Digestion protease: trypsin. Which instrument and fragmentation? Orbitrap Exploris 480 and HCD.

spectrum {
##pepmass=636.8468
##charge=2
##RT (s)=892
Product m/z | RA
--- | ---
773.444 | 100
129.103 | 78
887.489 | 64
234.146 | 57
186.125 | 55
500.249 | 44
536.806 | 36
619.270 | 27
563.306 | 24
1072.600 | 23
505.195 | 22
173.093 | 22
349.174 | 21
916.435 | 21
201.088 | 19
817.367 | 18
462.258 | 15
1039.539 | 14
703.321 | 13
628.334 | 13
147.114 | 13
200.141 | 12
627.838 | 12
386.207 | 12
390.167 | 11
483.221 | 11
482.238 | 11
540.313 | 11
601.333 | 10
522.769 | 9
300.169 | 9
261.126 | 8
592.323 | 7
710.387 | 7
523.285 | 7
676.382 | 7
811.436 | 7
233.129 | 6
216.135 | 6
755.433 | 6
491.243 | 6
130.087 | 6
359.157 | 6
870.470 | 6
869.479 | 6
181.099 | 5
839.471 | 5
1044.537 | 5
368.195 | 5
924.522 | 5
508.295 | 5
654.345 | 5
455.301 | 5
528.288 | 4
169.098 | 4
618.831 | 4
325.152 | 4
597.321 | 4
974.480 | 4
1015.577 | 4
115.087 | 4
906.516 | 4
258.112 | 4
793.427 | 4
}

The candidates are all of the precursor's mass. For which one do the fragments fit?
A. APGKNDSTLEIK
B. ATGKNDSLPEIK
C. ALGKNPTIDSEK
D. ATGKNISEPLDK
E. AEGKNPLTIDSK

Chosen: E (AEGKNPLTIDSK).

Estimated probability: 99%
Fragment assignments: 129.103 y1-H2O, 130.087 y1-NH3, 147.114 y1, 173.093 a2, 186.125 int. GK, 201.088 b2, 216.135 y2-H2O, 234.146 y2, 258.112 b3, 300.169 int. GKN, 349.174 y3, 368.195 b4-H2O, 386.207 b4, 462.258 y4, 482.238 b5-H2O, 483.221 b5-NH3, 500.249 b5, 508.295 y9^2, 528.288 y10-NH3^2, 536.806 y10^2, 563.306 y5, 592.323 y11-H2O^2, 601.333 y11^2, 627.838 prec-H2O^2, 628.334 prec-NH3^2, 710.387 b7, 755.433 y7-H2O, 773.444 y7, 793.427 b8-H2O, 811.436 b8, 869.479 y8-H2O, 887.489 y8, 906.516 b9-H2O, 924.522 b9, 1015.577 y9, 1039.539 b10, 1072.600 y10
Looks chimeric with: NLKVNPDNMAR (2+), giving 455.301 b4, 491.243 y4, 703.321 y6, 817.367 y7, 916.435 y8, 1044.537 y9